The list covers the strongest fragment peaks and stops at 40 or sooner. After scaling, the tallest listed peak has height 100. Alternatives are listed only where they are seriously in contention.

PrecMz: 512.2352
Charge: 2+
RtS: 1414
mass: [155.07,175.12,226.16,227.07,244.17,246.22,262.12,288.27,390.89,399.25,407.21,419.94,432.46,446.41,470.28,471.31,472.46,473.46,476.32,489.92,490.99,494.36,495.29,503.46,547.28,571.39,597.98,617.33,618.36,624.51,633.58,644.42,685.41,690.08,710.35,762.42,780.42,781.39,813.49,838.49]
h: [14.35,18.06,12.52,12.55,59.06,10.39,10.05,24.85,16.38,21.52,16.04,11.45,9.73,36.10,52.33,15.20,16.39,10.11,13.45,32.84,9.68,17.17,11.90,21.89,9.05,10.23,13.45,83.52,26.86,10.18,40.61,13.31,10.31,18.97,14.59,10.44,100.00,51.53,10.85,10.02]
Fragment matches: 175.12 (y1 +R), 262.12 (y2 +S), 399.25 (y3 +H), 470.28 (y4 +A), 617.33 (y5 +F), 780.42 (y6 +Y), 390.89 (y6^2), 244.17 (b2 +DQ), 407.21 (b3 +Y), 226.16 (b2-H2O), 227.07 (b2-NH3), 762.42 (b6 or y6-H2O), 503.46 (p-H2O^2), 471.31 (y4 isotope), 618.36 (y5 isotope), 781.39 (y6 isotope)
Possible identities:
* DQYFAHSR [99%]
Molecular formula: C45H62N14O14 | Monoisotopic mass: 1022.4570 Da | Mass error: -1.1 ppm | Intensity explained: 58% | Cleavages seen: 6 of 7 | Neutral mass: 1022.456 Da | Residues whose order the peaks leave open: D1-Q2

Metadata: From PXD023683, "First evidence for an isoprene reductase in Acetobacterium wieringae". Experimental condition: organism: enrichment culture (Acetobacterium wieringae and Comamonas sp.); material: cells; medium: H2/bicarbonate minimal medium; treatment: no isoprene; time: 10 days. Proteolytic enzyme: trypsin. Instrument: Orbitrap Fusion Lumos (fragmentation by HCD). Fragment masses are of low resolution, good to about 0.5 m/z.